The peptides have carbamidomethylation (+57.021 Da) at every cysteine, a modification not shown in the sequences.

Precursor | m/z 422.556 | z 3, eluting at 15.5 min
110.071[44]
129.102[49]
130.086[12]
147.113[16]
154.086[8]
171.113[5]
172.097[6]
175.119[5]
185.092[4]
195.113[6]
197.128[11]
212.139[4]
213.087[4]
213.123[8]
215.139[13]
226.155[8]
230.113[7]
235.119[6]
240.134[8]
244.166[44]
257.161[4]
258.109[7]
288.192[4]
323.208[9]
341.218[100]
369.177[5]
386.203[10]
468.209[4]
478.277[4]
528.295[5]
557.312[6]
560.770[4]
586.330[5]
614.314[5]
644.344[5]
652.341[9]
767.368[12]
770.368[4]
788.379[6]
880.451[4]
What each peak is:
ion	m/z
y3	341.218
y1-H2O	129.102
imm. H	110.071
y2	244.166
y1	147.113
y1-NH3	130.086
y7	767.368
b3	386.203
y3-H2O	323.208
y6	652.341
b2-NH3	240.134
y2-H2O	226.155
int. QE	258.109
int. QE-CO	230.113
int. PP	195.113
int. HP	235.119
b7	788.379
b3-NH3	369.177
b5	614.314
y3^2	171.113
b7-H2O	770.368
b2	257.161
y4	478.277
y8	880.451
b3-NH3^2	185.092
y10-NH3^2	560.770
Likeliest peptide: KQELDSSHPPK - near certain
Molecular formula: C54H88N16O19; Calculated monoisotopic mass: 1264.6412 Da; Explained intensity: 82%; Cleavages seen: 8 of 10; From protein: Protein piccolo (PCLO, Q9Y6V0); Order taken from the database: K1-Q2

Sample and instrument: Origin (species): Homo sapiens. Experimental condition: clinical group: histologically normal; time: adult; material: frontal cortex; extract: basic reversed-phase peptide fractionation; method: basic reversed-phase fractionation, LTQ Orbitrap Elite; fraction: 09. Digestion protease: trypsin. Fragmentation used: HCD.